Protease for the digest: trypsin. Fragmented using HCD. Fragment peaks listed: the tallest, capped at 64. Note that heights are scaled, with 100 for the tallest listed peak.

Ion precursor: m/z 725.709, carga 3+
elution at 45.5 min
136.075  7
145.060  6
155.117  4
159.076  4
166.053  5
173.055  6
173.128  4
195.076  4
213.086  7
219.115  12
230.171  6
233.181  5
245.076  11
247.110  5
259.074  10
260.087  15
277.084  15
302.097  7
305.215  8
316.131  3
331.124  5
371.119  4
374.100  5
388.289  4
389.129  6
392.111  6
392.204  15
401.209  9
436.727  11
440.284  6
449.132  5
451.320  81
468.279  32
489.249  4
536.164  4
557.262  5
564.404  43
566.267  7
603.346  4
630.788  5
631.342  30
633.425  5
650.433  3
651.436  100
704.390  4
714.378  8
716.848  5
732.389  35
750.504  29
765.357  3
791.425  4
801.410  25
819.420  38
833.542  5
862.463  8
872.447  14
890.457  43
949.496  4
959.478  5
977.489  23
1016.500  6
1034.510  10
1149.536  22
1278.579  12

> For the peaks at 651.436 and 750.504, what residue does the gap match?
A residue mass of 99.068, that of valine (V), matches the observed gap of 99.068.

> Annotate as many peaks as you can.
* 136.075 = immonium Y
* 145.060 = int(SG)
* 159.076 = int(SA)
* 173.055 = int(GD)
* 219.115 = int(M[Oxidation]V-CO)
* 245.076 = int(DE)
* 247.110 = int(M[Oxidation]V)
* 259.074 = int(EM[Oxidation]-H2O)
* 260.087 = int(SGD)
* 277.084 = int(EM[Oxidation])
* 302.097 = int(GDE)
* 305.215 = cleaved tag
* 331.124 = int(ASGD)
* 374.100 = int(DEM[Oxidation]-H2O)
* 389.129 = int(SGDE)
* 392.111 = int(DEM[Oxidation])
* 440.284 = a1
* 449.132 = int(GDEM[Oxidation])
* 451.320 = y1
* 468.279 = b1
* 564.404 = y2
* 603.346 = a2
* 631.342 = b2
* 633.425 = y3-H2O
* 651.436 = y3
* 704.390 = a3
* 714.378 = b3-H2O
* 732.389 = b3
* 750.504 = y4
* 791.425 = a4
* 801.410 = b4-H2O
* 819.420 = b4
* 833.542 = y5-CH4SO
* 862.463 = a5
* 872.447 = b5-H2O
* 890.457 = b5
* 949.496 = a6
* 959.478 = b6-H2O
* 977.489 = b6
* 1016.500 = b7-H2O
* 1034.510 = b7
* 1149.536 = b8
* 1278.579 = b9

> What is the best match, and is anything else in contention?
- [TMTpro]-YYTSASGDEM[Oxidation]VSLK[TMTpro] (0.99)

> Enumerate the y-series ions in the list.
y1, y2, y3 and y4.

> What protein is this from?
Heat shock protein HSP 90-alpha (HSP90AA1, P07900), residues 465 to 478.